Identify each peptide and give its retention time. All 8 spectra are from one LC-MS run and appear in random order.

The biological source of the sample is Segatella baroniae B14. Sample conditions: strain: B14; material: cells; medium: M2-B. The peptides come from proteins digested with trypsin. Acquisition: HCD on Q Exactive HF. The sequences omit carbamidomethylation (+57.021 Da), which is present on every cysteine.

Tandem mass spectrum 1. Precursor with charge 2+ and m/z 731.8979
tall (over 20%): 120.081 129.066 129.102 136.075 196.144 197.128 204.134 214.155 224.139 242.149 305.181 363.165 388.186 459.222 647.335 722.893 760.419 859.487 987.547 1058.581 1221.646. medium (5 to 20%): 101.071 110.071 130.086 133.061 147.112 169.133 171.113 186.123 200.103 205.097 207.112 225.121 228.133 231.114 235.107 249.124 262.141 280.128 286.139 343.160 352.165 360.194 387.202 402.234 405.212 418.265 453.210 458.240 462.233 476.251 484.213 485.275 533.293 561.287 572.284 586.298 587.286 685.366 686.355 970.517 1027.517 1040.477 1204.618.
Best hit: QIYAQVINDLTGK
Conf.: 99%
Peaks accounted for: a1 at 101.071 | y1-18 at 129.102 | y1-17 at 130.086 | immonium Y at 136.075 | y1 at 147.112 | y2-18 at 186.123 | int. AQ at 200.103 | y2 at 204.134 | int. YA-28 at 207.112 | a2 at 214.155 | b2-18 at 224.139 | b2-17 at 225.121 | int. QV at 228.133 | int. YA at 235.107 | b2 at 242.149 | y3 at 305.181 | int. IND at 343.160 | int. YAQ at 363.165 | b3-18 at 387.202 | b3-17 at 388.186 | b3 at 405.212 | y4 at 418.265 | b4-18 at 458.240 | b4-17 at 459.222 | int. YAQV at 462.233 | b4 at 476.251 | y9-18^2 at 485.275 | y5 at 533.293 | b5-18 at 586.298 | b5-17 at 587.286 | y6 at 647.335 | b6-18 at 685.366 | b6-17 at 686.355 | precursor-18^2 at 722.893 | y7 at 760.419 | y8 at 859.487 | y9-17 at 970.517 | y9 at 987.547 | b9-18 at 1027.517 | y10 at 1058.581 | y11-17 at 1204.618 | y11 at 1221.646
Recorded at 72.2 min

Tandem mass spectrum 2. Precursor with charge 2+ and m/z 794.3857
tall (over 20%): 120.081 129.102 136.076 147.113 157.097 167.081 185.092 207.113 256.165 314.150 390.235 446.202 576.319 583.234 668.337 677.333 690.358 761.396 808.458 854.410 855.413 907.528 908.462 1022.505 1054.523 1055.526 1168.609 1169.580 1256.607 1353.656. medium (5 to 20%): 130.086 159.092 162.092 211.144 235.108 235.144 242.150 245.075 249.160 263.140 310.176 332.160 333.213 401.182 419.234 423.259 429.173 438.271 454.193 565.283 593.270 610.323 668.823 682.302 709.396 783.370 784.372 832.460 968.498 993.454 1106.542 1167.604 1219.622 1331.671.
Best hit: FSPSFNFANWGSVK
Conf.: 99%
Peaks accounted for: immonium F at 120.081 | y1-18 at 129.102 | y1-17 at 130.086 | y1 at 147.113 | immonium W at 159.092 | int. SP-18 at 167.081 | int. SP at 185.092 | a2 at 207.113 | b2 at 235.108 | b3-18 at 314.150 | b3 at 332.160 | y3 at 333.213 | y4 at 390.235 | b4-18 at 401.182 | int. PSFN at 446.202 | y5 at 576.319 | int. PSFNF at 593.270 | y12-17^2 at 668.823 | y12^2 at 677.333 | y6 at 690.358 | y7 at 761.396 | y8 at 908.462 | y9 at 1022.505 | y10 at 1169.580 | y11 at 1256.607 | y12 at 1353.656
Likely also present: GVVYISLADNMLYK, charge 2, m/z 793.42; its peaks: b2 at 157.097 | b3 at 256.165 | y2 at 310.176 | y3 at 423.259 | y6 at 783.370 | y7 at 854.410 | y9 at 1054.523 | y10 at 1167.604
Recorded at 77.2 min

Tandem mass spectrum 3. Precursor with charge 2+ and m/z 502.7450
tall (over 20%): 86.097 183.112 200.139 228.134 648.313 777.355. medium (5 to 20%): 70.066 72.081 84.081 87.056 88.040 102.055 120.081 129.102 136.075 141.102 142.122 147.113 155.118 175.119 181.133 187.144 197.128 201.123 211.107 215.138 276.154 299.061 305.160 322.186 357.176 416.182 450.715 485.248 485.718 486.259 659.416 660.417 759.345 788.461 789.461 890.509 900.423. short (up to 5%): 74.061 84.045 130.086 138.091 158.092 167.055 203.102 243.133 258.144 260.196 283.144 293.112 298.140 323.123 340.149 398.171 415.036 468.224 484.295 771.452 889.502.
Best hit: NLEYYFR
Conf.: 99%
Peaks accounted for: immonium E-18 at 84.045 | immonium L/I at 86.097 | a1 at 87.056 | immonium E at 102.055 | immonium F at 120.081 | immonium Y at 136.075 | y1-17 at 158.092 | y1 at 175.119 | a2 at 200.139 | b2-17 at 211.107 | int. LE-28 at 215.138 | b2 at 228.134 | int. LE at 243.133 | int. EY at 293.112 | y2-17 at 305.160 | y2 at 322.186 | b3-17 at 340.149 | b3 at 357.176 | y3-17 at 468.224 | y3 at 485.248 | y4 at 648.313 | y5-18 at 759.345 | y5 at 777.355
Recorded at 59.7 min

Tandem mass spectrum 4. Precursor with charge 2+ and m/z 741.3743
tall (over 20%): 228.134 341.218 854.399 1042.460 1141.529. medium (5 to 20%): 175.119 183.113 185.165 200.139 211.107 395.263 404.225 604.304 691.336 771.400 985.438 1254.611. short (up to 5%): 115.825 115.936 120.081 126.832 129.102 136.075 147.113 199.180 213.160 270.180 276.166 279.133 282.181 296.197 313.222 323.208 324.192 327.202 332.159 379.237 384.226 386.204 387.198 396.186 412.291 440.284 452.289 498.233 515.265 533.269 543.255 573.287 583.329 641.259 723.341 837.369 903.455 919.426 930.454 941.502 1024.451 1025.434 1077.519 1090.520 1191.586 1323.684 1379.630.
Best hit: LNLVGMYSAEQTR
Conf.: 99%
Peaks accounted for: immonium Y at 136.075 | y1 at 175.119 | int. LV-28 at 185.165 | a2 at 200.139 | b2-17 at 211.107 | int. LV at 213.160 | b2 at 228.134 | int. LVG at 270.180 | y2 at 276.166 | a3 at 313.222 | b3-18 at 323.208 | b3-17 at 324.192 | int. NLV at 327.202 | b3 at 341.218 | int. NLVG at 384.226 | y3-17 at 387.198 | y3 at 404.225 | a4 at 412.291 | b4 at 440.284 | y4 at 533.269 | y5 at 604.304 | y6 at 691.336 | y7-17 at 837.369 | y7 at 854.399 | y8 at 985.438 | y9-18 at 1024.451 | y9-17 at 1025.434 | y9 at 1042.460 | y10 at 1141.529 | y11 at 1254.611
Recorded at 62.4 min

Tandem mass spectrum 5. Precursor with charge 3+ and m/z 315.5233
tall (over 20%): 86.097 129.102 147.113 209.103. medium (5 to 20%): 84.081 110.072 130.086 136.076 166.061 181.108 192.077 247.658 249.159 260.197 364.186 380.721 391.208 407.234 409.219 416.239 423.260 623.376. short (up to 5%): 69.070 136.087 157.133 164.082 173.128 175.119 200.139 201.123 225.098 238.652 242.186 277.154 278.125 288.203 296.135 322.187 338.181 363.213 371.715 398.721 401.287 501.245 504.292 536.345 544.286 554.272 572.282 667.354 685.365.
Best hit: LAHSIYLK
Conf.: 99%
Peaks accounted for: immonium K-17 at 84.081 | immonium L/I at 86.097 | immonium H at 110.072 | y1-18 at 129.102 | y1-17 at 130.086 | immonium Y at 136.076 | y1 at 147.113 | a2 at 157.133 | int. SI-28 at 173.128 | int. AH-28 at 181.108 | int. SI at 201.123 | int. AH at 209.103 | int. HS at 225.098 | y2-18 at 242.186 | int. IY-28 at 249.159 | y2 at 260.197 | int. IY at 277.154 | int. AHS-18 at 278.125 | int. AHS at 296.135 | b3 at 322.187 | int. HSI at 338.181 | int. SIY at 364.186 | y6-18^2 at 371.715 | y6^2 at 380.721 | b4-18 at 391.208 | y7-18^2 at 407.234 | b4 at 409.219 | y7^2 at 416.239 | y3 at 423.260 | int. HSIY at 501.245 | b5-18 at 504.292 | y4 at 536.345 | y5 at 623.376 | b6-18 at 667.354 | b6 at 685.365
Recorded at 40.3 min

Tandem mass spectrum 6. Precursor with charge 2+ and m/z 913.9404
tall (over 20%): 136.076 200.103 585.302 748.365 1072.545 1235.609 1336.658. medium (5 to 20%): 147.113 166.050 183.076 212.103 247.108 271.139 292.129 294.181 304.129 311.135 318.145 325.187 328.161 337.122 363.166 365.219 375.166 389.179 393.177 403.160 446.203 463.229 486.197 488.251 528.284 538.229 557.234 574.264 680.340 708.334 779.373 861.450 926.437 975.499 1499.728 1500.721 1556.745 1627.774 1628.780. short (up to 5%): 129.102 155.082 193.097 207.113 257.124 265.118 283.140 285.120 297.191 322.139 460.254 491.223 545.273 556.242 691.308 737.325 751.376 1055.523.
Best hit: AQAGYTYPNIYGYAFK
Conf.: 99%
Peaks accounted for: y1-18 at 129.102 | immonium Y at 136.076 | y1 at 147.113 | b2-17 at 183.076 | b2 at 200.103 | int. PN at 212.103 | int. YT-18 at 247.108 | int. QAG at 257.124 | int. YT at 265.118 | b3 at 271.139 | int. AGY at 292.129 | y2 at 294.181 | int. GYT-18 at 304.129 | b4-17 at 311.135 | int. GYT at 322.139 | int. PNI at 325.187 | b4 at 328.161 | y3 at 365.219 | int. YPN at 375.166 | int. AGYT at 393.177 | a5 at 463.229 | y8^2 at 488.251 | b5 at 491.223 | y4 at 528.284 | int. PNIYG at 545.273 | b6-18 at 574.264 | y5 at 585.302 | int. PNIYGY at 708.334 | b7-18 at 737.325 | y6 at 748.365 | y7 at 861.450 | y8 at 975.499 | y9-17 at 1055.523 | y9 at 1072.545 | y10 at 1235.609 | y11 at 1336.658 | y12 at 1499.728 | y12+i at 1500.721 | y13 at 1556.745 | y14 at 1627.774 | y14+i at 1628.780
Recorded at 70.0 min

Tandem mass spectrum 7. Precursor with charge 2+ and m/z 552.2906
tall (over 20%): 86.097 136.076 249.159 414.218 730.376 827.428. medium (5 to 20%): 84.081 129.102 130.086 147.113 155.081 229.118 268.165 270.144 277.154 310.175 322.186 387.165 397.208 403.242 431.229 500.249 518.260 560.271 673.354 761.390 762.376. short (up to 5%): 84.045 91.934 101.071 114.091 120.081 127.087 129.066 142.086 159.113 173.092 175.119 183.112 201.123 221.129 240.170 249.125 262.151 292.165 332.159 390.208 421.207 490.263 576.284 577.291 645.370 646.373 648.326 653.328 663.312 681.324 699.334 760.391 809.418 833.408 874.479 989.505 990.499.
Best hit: IYPGLYSYK
Conf.: 99%
Peaks accounted for: immonium K-17 at 84.081 | immonium L/I at 86.097 | int. PG-28 at 127.087 | y1-18 at 129.102 | y1-17 at 130.086 | immonium Y at 136.076 | y1 at 147.113 | int. PG at 155.081 | a2 at 249.159 | int. PGL at 268.165 | b2 at 277.154 | y2-18 at 292.165 | y2 at 310.175 | y3 at 397.208 | y7^2 at 414.218 | int. GLYS at 421.207 | b4 at 431.229 | int. PGLYS at 518.260 | y4 at 560.271 | y5 at 673.354 | int. PGLYSY at 681.324 | y6 at 730.376 | y7-18 at 809.418 | y7 at 827.428 | y8 at 990.499
Recorded at 56.2 min

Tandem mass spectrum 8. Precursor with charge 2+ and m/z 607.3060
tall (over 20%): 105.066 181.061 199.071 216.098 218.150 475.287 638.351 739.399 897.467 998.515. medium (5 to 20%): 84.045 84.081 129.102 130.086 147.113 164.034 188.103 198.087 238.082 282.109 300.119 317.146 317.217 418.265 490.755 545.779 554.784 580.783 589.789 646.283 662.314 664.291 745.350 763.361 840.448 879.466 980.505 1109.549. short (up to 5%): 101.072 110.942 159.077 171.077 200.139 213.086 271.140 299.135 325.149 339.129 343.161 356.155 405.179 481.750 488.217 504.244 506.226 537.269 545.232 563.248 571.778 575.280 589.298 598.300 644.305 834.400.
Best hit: SQTGTTYGTVAK
Conf.: 99%
Peaks accounted for: immonium Q-17 at 84.045 | immonium K-17 at 84.081 | immonium Q at 101.072 | y1-18 at 129.102 | y1-17 at 130.086 | y1 at 147.113 | int. TG at 159.077 | a2 at 188.103 | b2-18 at 198.087 | b2-17 at 199.071 | y2-18 at 200.139 | b2 at 216.098 | y2 at 218.150 | b3-18 at 299.135 | b3-17 at 300.119 | b3 at 317.146 | y3 at 317.217 | b4-18 at 356.155 | y4 at 418.265 | y5 at 475.287 | y10-18^2 at 490.755 | y11-18^2 at 554.784 | precursor-18^2 at 598.300 | y6 at 638.351 | y7 at 739.399 | y8 at 840.448 | y9 at 897.467 | y10-18 at 980.505 | y10 at 998.515 | y11-17 at 1109.549
Recorded at 30.6 min